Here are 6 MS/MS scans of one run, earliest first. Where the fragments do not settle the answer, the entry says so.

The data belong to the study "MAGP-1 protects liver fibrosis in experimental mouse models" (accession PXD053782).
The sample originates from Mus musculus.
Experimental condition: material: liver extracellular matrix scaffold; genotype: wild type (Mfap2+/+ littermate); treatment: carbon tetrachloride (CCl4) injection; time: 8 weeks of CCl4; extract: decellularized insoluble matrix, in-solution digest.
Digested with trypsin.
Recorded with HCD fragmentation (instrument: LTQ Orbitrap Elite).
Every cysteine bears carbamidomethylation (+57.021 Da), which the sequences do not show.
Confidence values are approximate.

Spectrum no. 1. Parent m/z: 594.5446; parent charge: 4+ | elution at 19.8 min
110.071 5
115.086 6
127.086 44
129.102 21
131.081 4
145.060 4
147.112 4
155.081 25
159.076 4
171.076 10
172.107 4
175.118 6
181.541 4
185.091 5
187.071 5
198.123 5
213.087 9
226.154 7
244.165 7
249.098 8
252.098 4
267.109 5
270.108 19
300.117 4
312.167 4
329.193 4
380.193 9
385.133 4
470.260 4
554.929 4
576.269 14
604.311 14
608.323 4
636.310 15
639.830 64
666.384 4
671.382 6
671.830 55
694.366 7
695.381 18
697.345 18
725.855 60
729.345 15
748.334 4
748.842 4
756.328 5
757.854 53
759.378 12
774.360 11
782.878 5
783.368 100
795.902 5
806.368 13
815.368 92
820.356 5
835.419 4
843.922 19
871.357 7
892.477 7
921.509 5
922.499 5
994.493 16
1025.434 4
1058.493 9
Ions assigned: 175.118 = y1 +R, 671.382 = y6, 608.323 = y11^2+, 694.366 = y13^2+ +TA, 843.922 = y16^2+ +PSD, 145.060 = b2 +GS
Proposed peptides:
1. GSSGGSGAKPSDTASEATRPATLNR (85%)

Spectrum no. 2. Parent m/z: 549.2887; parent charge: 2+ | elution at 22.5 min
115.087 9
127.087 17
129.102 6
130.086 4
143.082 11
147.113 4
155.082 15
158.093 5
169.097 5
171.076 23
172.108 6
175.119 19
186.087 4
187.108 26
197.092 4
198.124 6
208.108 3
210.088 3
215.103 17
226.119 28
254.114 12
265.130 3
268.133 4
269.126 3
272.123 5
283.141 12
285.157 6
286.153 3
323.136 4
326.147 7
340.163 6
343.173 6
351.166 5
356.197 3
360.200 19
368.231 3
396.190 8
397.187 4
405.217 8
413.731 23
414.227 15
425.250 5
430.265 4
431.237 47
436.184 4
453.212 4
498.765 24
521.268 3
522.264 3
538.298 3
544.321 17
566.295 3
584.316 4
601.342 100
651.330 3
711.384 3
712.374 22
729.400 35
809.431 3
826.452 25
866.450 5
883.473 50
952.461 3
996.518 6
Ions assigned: 175.119 = y1 +R, 544.321 = y6, 601.342 = y7 +G, 729.400 = y9 +GA, 826.452 = y10 +P, 413.731 = y10^2+, 143.082 = b2 +AA, 272.123 = b3 +E, 158.093 = y1-17, 584.316 = y7-17, 712.374 = y9-17, 809.431 = y10-17, 405.217 = y10-17^2+, 254.114 = b3-18, 351.166 = b4-18, 115.087 = a2, 127.087 = int. PG-28, 155.082 = int. PG, 186.087 = int. GAG, 226.119 = int. PGA, 283.141 = int. PGAG, 285.157 = int. GAGV
Proposed peptides:
1. AAEPGAGVGAAAR (90%)

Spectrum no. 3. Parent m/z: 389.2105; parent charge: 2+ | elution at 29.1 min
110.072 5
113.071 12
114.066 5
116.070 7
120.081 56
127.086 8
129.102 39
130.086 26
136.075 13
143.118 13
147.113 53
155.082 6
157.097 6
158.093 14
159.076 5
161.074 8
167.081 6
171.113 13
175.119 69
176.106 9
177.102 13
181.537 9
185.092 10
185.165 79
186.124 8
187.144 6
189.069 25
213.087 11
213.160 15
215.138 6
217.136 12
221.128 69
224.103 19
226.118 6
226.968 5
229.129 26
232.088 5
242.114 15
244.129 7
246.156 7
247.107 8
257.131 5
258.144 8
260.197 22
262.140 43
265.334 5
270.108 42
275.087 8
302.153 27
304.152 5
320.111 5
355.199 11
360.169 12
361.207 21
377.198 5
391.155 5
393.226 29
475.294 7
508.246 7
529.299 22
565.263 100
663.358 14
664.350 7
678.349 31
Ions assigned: 175.119 = y1 +R, 246.156 = y2 +A, 377.198 = y3 +M, 508.246 = y4 +M, 565.263 = y5 +G, 678.349 = y6 +L, 213.160 = b2 +VL, 158.093 = y1-17, 229.129 = y2-17, 360.169 = y3-17, 185.165 = a2, 302.153 = int. LGM, 320.111 = int. GMM
Proposed peptides:
1. VLGMMAR (95%)

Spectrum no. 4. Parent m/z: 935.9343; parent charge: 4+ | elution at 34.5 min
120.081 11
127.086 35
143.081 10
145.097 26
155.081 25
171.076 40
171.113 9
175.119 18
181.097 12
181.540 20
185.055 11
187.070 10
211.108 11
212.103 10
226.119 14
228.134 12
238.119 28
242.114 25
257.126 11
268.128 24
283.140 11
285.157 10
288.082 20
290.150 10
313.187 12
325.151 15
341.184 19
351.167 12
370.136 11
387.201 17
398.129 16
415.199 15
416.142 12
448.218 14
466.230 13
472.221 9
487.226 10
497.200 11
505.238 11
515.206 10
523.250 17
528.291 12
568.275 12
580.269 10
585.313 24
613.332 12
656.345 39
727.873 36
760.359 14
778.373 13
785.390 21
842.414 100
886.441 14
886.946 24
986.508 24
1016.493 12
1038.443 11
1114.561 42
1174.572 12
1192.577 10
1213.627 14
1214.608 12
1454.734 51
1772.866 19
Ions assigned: no assignments
Proposed peptides: no confident match

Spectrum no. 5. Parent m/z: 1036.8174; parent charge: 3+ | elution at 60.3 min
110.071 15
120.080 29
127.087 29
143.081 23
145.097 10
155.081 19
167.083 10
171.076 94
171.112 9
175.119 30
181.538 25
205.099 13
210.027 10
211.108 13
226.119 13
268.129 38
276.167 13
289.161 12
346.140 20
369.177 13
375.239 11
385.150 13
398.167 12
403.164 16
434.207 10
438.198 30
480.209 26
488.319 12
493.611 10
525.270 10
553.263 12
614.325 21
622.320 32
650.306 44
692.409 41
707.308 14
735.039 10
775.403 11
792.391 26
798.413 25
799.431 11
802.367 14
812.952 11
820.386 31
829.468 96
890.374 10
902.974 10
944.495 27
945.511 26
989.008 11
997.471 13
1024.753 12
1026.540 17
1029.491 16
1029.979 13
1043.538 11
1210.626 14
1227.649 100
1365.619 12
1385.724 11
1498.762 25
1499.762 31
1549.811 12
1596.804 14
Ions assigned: no assignments
Proposed peptides: no reliable match

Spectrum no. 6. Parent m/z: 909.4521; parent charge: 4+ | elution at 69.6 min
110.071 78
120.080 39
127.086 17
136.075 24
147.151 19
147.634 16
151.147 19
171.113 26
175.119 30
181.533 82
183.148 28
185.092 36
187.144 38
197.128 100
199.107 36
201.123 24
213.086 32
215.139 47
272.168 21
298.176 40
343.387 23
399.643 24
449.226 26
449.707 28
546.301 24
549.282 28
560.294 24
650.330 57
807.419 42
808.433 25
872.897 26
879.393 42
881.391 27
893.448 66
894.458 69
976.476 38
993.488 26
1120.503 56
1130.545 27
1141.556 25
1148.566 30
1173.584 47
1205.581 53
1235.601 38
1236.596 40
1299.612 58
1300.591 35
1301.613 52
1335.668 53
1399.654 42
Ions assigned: no assignments
Proposed peptides: no reliable match